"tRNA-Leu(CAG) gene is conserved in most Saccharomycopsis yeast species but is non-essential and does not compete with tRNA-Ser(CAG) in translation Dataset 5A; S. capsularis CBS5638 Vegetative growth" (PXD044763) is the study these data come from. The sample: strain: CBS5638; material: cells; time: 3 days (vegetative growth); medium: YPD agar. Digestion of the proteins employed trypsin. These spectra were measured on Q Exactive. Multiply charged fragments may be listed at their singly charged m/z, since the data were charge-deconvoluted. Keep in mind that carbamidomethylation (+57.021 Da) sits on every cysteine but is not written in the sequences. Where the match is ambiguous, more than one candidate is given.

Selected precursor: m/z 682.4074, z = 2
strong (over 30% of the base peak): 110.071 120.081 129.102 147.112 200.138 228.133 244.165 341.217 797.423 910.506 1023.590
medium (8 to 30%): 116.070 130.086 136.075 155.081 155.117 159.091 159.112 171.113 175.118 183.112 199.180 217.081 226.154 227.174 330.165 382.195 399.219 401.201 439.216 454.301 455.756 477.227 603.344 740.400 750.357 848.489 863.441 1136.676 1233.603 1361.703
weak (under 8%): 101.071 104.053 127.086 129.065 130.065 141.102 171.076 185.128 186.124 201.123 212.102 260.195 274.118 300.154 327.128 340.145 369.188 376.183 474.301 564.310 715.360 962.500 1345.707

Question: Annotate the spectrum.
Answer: imm(H) (110.071), IG internal (171.113), y1 (175.118), IL-28 internal (199.180), a2 (200.138), ES internal (217.081), IL internal (227.174), b2 (228.133), b3 (341.217), y7^2 (399.219), b4 (454.301), y8^2 (455.756), y4 (474.301), y5 (603.344), y6 (740.400), y7 (797.423), y8 (910.506), y9 (1023.590), y10 (1136.676)

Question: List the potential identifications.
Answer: NILIIGHESVLR
P(correct): 0.99

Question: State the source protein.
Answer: Bifunctional fructose-2,6-bisphosphate 2-phosphatase/6-phosphofructo-2-kinase (DASC09_018850, A0AAV5QJ96, Saccharomycopsis crataegensis), residues 473 to 484.

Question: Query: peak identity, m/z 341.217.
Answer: Ion b3 is the peak at m/z 341.217: the first 3 residues (NIL), charge 1+.

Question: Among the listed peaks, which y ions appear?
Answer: y1, y4, y5, y6, y7, y8, y9 and y10.

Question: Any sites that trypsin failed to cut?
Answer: There are none.